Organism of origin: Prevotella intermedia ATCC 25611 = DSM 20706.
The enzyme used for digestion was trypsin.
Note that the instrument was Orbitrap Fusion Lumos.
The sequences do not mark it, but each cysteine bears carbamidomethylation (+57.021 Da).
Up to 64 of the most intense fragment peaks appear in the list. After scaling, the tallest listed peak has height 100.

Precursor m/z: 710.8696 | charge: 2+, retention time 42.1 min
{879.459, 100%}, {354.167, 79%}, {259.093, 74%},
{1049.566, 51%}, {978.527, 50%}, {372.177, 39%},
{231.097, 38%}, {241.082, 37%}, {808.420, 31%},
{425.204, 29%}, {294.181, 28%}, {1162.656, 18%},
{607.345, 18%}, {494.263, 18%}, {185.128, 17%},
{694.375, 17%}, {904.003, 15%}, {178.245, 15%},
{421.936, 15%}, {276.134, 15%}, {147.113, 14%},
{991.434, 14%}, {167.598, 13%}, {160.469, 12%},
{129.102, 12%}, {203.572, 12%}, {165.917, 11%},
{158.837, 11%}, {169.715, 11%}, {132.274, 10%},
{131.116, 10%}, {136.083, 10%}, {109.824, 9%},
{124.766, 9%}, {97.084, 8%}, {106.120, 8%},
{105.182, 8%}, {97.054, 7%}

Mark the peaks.
y(1): 147.113
y(2): 294.181
y(4): 494.263
y(5): 607.345
y(6): 694.375
y(7): 808.420
y(8): 879.459
y(9): 978.527
y(10): 1049.566
y(11): 1162.656
b(2): 259.093
b(3): 372.177
y(1)-H2O: 129.102
b(2)-H2O: 241.082
b(3)-H2O: 354.167
b(4)-H2O: 425.204
a(2): 231.097
LA internal: 185.128

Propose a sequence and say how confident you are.
EELAVANSIAEFK
Match probability: 99%

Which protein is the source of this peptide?
Chitobiase (CTM58_04330, A0A2M8TL62), residues 231 to 243 (other genes whose proteins hold it: 10).

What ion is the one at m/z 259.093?
The ion b(2) gives the peak at m/z 259.093; it corresponds to the first 2 residues (EE), charge 1+.